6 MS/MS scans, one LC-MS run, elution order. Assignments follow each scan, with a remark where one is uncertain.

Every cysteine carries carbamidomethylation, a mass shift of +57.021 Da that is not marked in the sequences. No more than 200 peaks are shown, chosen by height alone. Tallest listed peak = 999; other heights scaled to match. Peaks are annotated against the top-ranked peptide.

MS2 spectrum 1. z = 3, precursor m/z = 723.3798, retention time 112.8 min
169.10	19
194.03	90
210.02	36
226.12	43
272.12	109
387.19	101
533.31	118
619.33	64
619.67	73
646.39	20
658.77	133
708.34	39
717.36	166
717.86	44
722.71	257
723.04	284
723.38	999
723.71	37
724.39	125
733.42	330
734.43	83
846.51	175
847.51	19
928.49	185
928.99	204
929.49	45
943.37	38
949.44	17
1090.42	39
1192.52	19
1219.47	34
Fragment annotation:
533.31,y5
646.39,y6
733.42,y7
846.51,y8
949.44,b9
1192.52,b11
717.36,b13^2+
722.71,precursor^3+
717.86,b13^2+ isotope
723.04,precursor^3+ isotope
723.38,precursor^3+ 2nd isotope
723.71,precursor^3+ 3rd isotope
734.43,y7 isotope
847.51,y8 isotope
Putative IDs: {"FSGTDRIGDENKLSLGVTTR selected as M+2": "probable, 90%"}
Chemical formula: C91H152N28O33 | Explained intensity: 65% | Protein match: LPS-assembly protein LptD (lptD, A5VXJ8) | Location: 674-693 | Organism: Pseudomonas putida | Stretches of unproven order: F1-D9, E10-N11, G16-R20

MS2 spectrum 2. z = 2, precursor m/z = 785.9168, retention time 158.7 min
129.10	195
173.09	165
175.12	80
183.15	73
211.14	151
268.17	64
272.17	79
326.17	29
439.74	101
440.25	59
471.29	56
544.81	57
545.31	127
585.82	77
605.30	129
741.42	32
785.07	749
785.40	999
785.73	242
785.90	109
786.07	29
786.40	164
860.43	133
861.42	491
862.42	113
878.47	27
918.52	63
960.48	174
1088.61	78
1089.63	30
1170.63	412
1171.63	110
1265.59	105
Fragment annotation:
175.12,y1
605.30,y5
861.42,y8
960.48,y9
1170.63,y11
585.82,y11^2+
173.09,b2
268.17,b3-H2O
183.15,int(PL-CO)
211.14,int(PL)
326.17,int(IDP)
862.42,y8 isotope
1171.63,y11 isotope
Putative IDs: {"ATIDPLVGAQPFQ[+0.9840]GR": "probable, 85%", "none of these": "unlikely, 15%"}
Chemical formula: C70H111N19O22 | Explained intensity: 38% | Protein match: Succinate--CoA ligase [ADP-forming] subunit beta (sucC, Q88FB2) | Location: 147-161 | Organism: Pseudomonas putida | Stretches of unproven order: A1-T2, I3-D4, P5-L6, G8-Q10, P11-G14

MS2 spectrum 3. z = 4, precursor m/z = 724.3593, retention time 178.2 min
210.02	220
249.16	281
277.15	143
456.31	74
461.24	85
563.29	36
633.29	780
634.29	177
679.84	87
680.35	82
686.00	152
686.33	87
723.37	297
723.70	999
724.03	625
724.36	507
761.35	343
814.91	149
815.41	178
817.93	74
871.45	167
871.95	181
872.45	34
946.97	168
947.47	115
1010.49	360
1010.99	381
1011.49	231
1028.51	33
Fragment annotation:
461.24,y4
633.29,y6
761.35,y7
814.91,b15^2+
871.45,b16^2+
1010.49,b18^2+
249.16,int(YI-CO)
277.15,int(YI)
634.29,y6 isotope
815.41,b15^2+ isotope
871.95,b16^2+ isotope
872.45,b16^2+ 2nd isotope
1010.99,b18^2+ isotope
1011.49,b18^2+ 2nd isotope
Putative IDs: {"KEQPFAYIDTHAGLGLYDLQGDQASR selected as M+1": "possible, 50%", "KEQPFAYLDTHAGIGLYDLQGDQASR selected as M+1": "unlikely, 10%", "none of these": "possible, 40%"}

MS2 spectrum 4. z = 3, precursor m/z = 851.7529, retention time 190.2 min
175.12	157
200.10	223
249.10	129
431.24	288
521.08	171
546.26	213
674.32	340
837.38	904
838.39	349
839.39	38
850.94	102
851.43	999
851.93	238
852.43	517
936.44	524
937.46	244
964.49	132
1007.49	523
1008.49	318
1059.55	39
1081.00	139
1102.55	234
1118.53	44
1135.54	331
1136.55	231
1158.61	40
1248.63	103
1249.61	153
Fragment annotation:
175.12,y1
431.24,y4
546.26,y5
674.32,y6
837.38,y7
936.44,y8
1007.49,y9
1135.54,y10
1248.63,y11
200.10,b2
1118.53,y10-NH3
838.39,y7 isotope
839.39,y7 2nd isotope
1008.49,y9 isotope
1136.55,y10 isotope
Putative IDs: {"QAMDMAVNKEAILQAVYQDAGQR selected as M+3": "likely, 80%", "QAMDMAVN[+0.9840]KEAILQAVYQDAGQR selected as M+2": "unlikely, 10%"}
Protein match: Dipeptide ABC transporter-periplasmic binding protein (dppA-II, Q88PG6) | Location: 307-329 | Organism: Pseudomonas putida

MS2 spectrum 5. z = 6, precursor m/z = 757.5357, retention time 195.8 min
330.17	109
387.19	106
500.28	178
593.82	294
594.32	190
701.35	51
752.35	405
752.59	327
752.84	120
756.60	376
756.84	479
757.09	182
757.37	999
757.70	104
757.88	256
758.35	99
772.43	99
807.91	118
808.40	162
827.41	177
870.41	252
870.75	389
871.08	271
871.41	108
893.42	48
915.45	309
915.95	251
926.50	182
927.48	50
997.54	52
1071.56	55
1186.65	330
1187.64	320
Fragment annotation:
387.19,y3
500.28,y4
807.91,y13^2+
915.45,y15^2+
827.41,b21^3+
870.41,b22^3+
330.17,int(TID)
870.75,b22^3+ isotope
871.08,b22^3+ 2nd isotope
871.41,b22^3+ 3rd isotope
915.95,y15^2+ isotope
Putative IDs: {"FFGKDLQEEGEHLKVPHMGWNEVSQTIDHPLWHDIPDR selected as M+3": "possible, 50%", "FFGKDLQEEGEHLKVPHMGWN[+0.9840]EVSQTIDHPLWHDIPDR selected as M+2": "unlikely, 10%", "none of these": "possible, 40%"}

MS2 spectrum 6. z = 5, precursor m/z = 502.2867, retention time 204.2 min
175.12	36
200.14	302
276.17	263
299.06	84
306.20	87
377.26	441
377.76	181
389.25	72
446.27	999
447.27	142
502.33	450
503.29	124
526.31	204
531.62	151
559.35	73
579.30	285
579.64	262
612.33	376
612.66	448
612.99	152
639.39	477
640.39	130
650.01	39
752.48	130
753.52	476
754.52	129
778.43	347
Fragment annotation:
175.12,y1
276.17,y2
389.25,y3
446.27,y4
559.35,y5
526.31,y9^2+
531.62,b14^3+
612.33,b16^3+
650.01,b17^3+
447.27,y4 isotope
612.66,b16^3+ isotope
612.99,b16^3+ 2nd isotope
Putative IDs: {"VPLKEGIFKDAEQHLELLGLTR selected as M+1": "probable, 85%", "none of these": "unlikely, 15%"}
Chemical formula: C114H188N30O33 | Explained intensity: 43% | Protein match: ProQ/FinO domain-containing protein (PP_2182, Q88KV7) | Location: 67-88 | Organism: Pseudomonas putida | Stretches of unproven order: V1-Q13, L15-E16

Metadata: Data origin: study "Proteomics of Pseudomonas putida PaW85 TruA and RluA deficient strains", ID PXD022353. In terms of species, the sample is from Pseudomonas putida KT2440. The sample: strain: PaW85 (KT2440 isogenic); material: whole cells; genotype: truA deletion; medium: M9 glucose + casamino acids; time: mid-log phase. enzyme=trypsin. Spectrometer: LTQ Orbitrap XL.